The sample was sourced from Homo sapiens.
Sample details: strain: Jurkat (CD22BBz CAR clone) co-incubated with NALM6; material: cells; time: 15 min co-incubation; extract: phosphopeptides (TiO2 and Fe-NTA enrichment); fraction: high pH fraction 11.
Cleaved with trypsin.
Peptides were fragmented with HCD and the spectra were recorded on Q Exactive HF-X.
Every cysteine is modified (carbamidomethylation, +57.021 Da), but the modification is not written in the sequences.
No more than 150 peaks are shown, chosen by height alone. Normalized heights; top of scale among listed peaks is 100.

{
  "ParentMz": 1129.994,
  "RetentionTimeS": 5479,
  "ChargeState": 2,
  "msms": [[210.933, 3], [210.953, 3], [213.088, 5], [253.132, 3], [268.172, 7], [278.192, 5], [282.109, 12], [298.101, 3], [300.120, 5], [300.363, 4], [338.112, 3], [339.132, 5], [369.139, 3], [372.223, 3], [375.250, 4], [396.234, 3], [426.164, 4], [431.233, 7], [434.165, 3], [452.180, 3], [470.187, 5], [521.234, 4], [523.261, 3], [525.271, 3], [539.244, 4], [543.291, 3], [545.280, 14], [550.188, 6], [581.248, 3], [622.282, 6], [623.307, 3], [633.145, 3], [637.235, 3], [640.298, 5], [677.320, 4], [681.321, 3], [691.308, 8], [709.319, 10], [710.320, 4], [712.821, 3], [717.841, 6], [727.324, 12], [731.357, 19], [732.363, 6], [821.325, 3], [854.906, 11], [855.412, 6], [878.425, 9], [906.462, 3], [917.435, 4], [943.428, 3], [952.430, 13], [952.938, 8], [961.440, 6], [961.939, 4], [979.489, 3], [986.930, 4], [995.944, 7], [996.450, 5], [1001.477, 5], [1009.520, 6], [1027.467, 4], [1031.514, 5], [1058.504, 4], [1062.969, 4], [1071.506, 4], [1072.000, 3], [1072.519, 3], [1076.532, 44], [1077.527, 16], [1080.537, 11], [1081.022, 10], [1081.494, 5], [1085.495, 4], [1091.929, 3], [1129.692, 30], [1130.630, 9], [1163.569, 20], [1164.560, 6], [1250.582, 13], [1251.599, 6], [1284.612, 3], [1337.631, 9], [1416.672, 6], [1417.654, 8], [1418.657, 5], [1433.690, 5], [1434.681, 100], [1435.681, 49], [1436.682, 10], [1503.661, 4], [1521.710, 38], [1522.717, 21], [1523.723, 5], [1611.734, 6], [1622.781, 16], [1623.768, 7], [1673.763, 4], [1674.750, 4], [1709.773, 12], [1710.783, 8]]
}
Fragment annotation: 1434.681 -> y12; 1435.681 -> y12 M+1; 1076.532 -> y8; 1521.710 -> y13; 1522.717 -> y13 M+1; 1163.569 -> y9; 731.357 -> y5; 1077.527 -> y8 M+1; 1622.781 -> y14; 545.280 -> y4; 1250.582 -> y10; 952.430 -> y17-18^2; 1709.773 -> y15; 282.109 -> int PDS-18; 727.324 -> b8-98; 709.319 -> y12-17^2; 1436.682 -> y12 M+2; 1081.022 -> parent-98^2; 1337.631 -> y11; 878.425 -> y6; 952.938 -> y17-18^2 M+1; 1710.783 -> y15 M+1; 1417.654 -> y12-17; 431.233 -> y3; 995.944 -> y18-98^2; 268.172 -> y2; 717.841 -> y12^2; 1416.672 -> y12-18; 550.188 -> b5; 732.363 -> y5 M+1; 961.440 -> y17^2; 213.088 -> int PD; 300.120 -> int PDS; 1523.723 -> y13 M+2; 640.298 -> b7-98; 996.450 -> y18-98^2 M+1; 1418.657 -> y12-17 M+1; 539.244 -> b6-98; 1058.504 -> y8-18; 1085.495 -> b12-98; 961.939 -> y17^2 M+1; 979.489 -> y7; 338.112 -> b3; 637.235 -> b6
Match: LGS(ph)PDSTSPSSSPTFWNYSR(+6), probability 0.99
Molecular formula: C89[13C]6H138N25O37P; Calculated monoisotopic mass: 2257.9624 Da; Intensity explained: 68%; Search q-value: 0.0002; Organism: Homo sapiens